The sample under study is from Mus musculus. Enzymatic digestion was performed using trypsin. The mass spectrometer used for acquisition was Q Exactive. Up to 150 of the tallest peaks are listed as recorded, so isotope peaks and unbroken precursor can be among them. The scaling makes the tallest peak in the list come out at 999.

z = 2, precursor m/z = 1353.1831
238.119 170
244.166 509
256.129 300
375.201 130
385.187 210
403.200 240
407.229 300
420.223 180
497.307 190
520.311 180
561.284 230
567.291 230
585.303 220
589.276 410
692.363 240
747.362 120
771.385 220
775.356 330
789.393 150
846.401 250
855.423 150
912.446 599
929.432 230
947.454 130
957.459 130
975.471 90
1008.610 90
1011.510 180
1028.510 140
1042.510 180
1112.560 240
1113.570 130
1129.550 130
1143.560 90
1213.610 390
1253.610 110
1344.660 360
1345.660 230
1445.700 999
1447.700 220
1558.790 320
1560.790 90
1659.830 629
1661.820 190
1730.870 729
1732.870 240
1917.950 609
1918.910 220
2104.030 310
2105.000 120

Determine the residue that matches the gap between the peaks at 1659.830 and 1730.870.
The observed gap, 71.040, agrees with the residue mass of alanine (A), 71.037.

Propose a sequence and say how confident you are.
SIPASFWWATITMTTVGYGDIYPK
ID confidence: fairly confident, 90%

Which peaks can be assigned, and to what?
- 238.119: int PAS-H2O
- 244.166: y2
- 256.129: int PAS
- 403.200: int PASF
- 407.229: y3
- 520.311: y4
- 585.303: b6-H2O
- 589.276: int PASFW
- 692.363: y6
- 771.385: b7-H2O
- 775.356: int PASFWW
- 789.393: b7
- 855.423: y7
- 912.446: y8
- 957.459: b8-H2O
- 975.471: b8
- 1011.510: y9
- 1028.510: b9-H2O
- 1112.560: y10
- 1113.570: y10 iso1
- 1129.550: b10-H2O
- 1213.610: y11
- 1344.660: y12
- 1345.660: y12 iso1
- 1445.700: y13
- 1558.790: y14
- 1659.830: y15
- 1730.870: y16

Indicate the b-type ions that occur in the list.
b7 and b8.

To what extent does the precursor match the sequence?
Since the calculated m/z is 1353.1696, the error works out to +10.0 ppm.

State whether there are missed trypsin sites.
The peptide contains none.